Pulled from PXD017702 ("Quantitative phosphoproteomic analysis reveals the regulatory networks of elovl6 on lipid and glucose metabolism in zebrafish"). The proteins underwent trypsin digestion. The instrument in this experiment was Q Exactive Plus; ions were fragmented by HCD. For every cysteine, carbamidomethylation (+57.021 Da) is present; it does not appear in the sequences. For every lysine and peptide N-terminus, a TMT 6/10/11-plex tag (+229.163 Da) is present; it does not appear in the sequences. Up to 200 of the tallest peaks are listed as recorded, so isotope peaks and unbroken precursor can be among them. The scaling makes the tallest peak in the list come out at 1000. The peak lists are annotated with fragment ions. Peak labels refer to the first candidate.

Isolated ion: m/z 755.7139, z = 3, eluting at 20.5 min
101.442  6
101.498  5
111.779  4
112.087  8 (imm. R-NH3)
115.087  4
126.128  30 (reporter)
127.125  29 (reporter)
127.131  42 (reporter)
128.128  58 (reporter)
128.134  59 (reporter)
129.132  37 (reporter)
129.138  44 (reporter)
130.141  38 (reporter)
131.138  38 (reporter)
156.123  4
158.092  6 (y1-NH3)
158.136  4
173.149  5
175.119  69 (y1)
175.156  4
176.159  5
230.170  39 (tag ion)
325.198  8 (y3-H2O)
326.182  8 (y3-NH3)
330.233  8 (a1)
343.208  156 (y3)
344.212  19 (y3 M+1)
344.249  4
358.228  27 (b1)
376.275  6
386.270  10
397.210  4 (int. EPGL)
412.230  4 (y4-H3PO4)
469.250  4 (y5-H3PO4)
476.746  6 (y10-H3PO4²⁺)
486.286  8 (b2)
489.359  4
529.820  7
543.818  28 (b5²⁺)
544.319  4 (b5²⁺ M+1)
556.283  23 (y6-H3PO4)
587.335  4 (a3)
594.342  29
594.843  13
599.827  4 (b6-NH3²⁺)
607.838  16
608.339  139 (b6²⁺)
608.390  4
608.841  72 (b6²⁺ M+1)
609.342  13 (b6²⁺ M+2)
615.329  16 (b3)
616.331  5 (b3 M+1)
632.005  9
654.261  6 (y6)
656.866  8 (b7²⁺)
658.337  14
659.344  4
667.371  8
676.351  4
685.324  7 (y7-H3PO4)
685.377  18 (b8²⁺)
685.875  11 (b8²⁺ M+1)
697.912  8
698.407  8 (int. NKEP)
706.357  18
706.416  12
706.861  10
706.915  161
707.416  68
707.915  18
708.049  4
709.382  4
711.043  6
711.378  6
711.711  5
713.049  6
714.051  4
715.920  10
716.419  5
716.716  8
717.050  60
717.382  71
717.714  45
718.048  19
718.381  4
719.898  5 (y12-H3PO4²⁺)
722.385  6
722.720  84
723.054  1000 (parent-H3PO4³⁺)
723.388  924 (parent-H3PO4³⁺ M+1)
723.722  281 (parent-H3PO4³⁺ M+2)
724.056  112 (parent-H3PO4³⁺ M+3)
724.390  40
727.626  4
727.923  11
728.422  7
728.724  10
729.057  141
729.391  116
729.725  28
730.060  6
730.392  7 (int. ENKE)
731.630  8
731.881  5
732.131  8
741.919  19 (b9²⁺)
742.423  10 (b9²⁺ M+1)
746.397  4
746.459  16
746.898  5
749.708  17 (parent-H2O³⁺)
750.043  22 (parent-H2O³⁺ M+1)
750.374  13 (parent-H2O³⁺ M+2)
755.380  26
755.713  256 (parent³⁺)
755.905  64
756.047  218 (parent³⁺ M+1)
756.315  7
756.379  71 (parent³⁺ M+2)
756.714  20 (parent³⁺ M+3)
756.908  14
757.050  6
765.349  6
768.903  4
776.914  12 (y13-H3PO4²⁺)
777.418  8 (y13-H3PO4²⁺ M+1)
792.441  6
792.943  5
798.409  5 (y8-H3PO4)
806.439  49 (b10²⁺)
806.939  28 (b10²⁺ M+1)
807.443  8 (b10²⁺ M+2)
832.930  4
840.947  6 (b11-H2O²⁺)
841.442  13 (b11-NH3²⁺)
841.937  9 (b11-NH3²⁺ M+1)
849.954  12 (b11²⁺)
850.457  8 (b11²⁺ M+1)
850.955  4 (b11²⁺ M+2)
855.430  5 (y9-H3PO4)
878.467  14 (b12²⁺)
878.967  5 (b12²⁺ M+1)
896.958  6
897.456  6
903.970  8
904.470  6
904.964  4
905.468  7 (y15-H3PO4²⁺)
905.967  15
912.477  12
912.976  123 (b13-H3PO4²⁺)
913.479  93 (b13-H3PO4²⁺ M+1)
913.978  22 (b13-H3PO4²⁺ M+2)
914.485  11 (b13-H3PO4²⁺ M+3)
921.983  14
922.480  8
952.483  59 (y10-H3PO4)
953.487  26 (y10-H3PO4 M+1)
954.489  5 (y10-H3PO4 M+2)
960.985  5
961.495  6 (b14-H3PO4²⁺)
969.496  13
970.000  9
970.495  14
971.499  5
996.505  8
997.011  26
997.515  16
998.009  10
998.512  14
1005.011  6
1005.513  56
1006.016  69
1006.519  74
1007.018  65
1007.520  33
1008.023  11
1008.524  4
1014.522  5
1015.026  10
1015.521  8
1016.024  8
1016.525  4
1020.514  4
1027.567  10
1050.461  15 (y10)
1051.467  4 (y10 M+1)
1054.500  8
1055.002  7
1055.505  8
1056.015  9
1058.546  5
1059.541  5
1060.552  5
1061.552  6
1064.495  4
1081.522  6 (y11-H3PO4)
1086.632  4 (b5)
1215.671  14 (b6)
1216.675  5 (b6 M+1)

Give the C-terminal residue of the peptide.
Arginine [R].

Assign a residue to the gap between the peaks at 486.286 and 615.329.
The spacing of 129.043 matches glutamate (E), whose residue mass is 129.043.

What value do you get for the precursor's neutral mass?
Neutral mass: 2264.120 Da; formula: (m/z − 1.00728) × 3.

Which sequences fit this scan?
QQENKEPGLESGS(ph)PAR, 98%

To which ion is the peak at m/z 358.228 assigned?
m/z 358.228 corresponds to b1, i.e. the first residue (Q), charge 1+.

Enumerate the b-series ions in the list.
b1, b2, b3, b5, b6, b7, b8, b9, b10, b11 and b12.

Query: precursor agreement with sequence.
The mass error is -0.2 ppm, as the calculated m/z is 755.7141.